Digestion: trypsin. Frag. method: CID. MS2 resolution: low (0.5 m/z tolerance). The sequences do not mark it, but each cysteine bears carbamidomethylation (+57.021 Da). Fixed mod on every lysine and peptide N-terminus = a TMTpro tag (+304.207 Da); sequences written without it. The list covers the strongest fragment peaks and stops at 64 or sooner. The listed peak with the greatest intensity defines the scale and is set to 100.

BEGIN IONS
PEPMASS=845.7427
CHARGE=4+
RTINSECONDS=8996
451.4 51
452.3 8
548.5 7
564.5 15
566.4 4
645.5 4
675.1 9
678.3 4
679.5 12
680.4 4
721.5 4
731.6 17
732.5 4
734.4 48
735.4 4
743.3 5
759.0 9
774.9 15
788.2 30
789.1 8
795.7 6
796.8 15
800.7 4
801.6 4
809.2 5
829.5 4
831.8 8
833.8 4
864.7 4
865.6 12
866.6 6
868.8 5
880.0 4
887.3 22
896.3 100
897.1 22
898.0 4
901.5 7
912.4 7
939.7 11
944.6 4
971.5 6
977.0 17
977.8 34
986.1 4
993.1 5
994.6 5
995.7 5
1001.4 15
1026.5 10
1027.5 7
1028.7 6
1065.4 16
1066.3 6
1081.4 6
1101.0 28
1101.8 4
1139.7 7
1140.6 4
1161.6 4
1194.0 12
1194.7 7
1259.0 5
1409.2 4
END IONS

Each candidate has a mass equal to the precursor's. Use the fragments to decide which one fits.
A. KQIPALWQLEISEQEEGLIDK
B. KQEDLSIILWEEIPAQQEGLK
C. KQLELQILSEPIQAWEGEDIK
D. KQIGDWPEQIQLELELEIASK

KQLELQILSEPIQAWEGEDIK, candidate C. Looking at matched b and y ions, we get 4 for A, 7 for B, 17 for C and 3 for D.

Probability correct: 0.99
Peak assignments:
451.4	y1
564.5	y2
679.5	y3
994.6	y6
795.7	y11 2+
675.1	b6 2+
731.6	b7 2+
788.2	b8 2+
831.8	b9 2+
896.3	b10 2+
944.6	b11 2+
1001.4	b12 2+
1065.4	b13 2+
1101.0	b14 2+
1194.0	b15 2+
887.3	b10-H2O 2+
865.6	b2 or y5
452.3	y1 isotope
680.4	y3 isotope